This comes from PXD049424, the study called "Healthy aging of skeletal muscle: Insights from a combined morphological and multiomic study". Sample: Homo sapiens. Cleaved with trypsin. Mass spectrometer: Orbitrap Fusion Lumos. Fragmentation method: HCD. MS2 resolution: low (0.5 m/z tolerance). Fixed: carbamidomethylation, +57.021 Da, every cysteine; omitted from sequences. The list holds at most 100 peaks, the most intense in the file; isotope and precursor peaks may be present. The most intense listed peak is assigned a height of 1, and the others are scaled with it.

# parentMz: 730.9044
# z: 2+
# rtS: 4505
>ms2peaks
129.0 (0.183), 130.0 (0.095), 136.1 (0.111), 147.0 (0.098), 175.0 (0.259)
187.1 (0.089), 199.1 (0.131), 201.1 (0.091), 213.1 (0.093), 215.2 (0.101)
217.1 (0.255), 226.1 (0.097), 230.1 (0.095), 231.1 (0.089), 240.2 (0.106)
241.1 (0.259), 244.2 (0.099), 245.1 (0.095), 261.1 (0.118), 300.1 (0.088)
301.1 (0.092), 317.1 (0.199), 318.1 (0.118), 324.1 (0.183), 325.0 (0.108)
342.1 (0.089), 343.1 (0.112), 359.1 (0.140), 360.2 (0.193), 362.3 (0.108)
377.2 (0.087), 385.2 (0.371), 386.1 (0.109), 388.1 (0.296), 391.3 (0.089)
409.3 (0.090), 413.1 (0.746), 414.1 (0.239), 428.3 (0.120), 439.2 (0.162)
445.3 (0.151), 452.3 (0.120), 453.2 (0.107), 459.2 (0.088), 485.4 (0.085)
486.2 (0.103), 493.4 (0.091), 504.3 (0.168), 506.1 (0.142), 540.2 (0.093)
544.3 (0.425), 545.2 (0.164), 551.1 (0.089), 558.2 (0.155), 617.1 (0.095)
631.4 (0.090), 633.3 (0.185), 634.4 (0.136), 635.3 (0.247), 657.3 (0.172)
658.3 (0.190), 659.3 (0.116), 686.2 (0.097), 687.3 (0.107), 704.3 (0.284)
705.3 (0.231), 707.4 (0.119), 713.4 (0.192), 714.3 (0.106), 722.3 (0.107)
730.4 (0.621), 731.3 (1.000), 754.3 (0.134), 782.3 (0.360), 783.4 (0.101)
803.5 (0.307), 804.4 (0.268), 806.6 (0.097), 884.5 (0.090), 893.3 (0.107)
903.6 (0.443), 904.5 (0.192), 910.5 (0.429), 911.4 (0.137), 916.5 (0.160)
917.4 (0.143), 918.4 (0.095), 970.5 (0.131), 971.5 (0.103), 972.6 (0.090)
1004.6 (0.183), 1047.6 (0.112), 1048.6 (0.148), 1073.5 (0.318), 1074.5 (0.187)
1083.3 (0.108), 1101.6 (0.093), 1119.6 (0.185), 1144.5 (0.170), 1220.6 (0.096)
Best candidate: (fo)-LVTDTPVYVQAVK - 80%
Peak labels: 129.0 is y1-18, 136.1 is Y immonium, 147.0 is y1, 213.1 is a2, 241.1 is b2, 317.1 is y3, 324.1 is b3-18, 342.1 is b3, 439.2 is b4-18, 445.3 is y4, 452.3 is y8(2+), 540.2 is b5-18, 544.3 is y5, 545.2 is y5 isotope, 558.2 is b5, 707.4 is y6, 754.3 is b7, 806.6 is y7, 903.6 is y8, 904.5 is y8 isotope, 1004.6 is y9, 1119.6 is y10, 1144.5 is b10, 1220.6 is y11